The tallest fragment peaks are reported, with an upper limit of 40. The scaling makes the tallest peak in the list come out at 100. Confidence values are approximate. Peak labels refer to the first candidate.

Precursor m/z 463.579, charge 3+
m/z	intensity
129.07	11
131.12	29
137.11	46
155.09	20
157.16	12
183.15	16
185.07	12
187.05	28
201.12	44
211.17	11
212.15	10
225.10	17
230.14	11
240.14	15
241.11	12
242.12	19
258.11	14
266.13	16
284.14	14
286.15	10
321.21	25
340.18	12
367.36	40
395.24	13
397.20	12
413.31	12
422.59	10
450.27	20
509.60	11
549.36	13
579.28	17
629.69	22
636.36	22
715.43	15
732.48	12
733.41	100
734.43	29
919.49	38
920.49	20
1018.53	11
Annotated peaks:
y1: 155.09
y2: 284.14
y3: 413.31
y4: 549.36
y5: 636.36
y6: 733.41
y6 2+: 367.36
y8: 919.49
y9: 1018.53
b2: 242.12
y1-H2O: 137.11
y2-H2O: 266.13
y3-H2O: 395.24
y6-H2O: 715.43
b2-NH3: 225.10
y6 M+1: 734.43
y8 M+1: 920.49
ID: IQEVGEPSK[+8.0142]EEK[+8.0142], 99%
Chemical formula: C46[13C]12H97N11[15N]4O23 | Calculated mass: 1387.7166 Da | Share of listed intensity explained: 54% | Bonds covered: 9 of 11 | Organism: Homo sapiens | Order taken from the database: I1-Q2, G5-E6

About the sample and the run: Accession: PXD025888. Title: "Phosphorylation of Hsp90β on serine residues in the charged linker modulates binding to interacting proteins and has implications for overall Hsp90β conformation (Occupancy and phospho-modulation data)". Biological source: Homo sapiens. The experiment used Orbitrap Fusion as its mass spectrometer. Fragment m/z values are accurate only to about 0.5.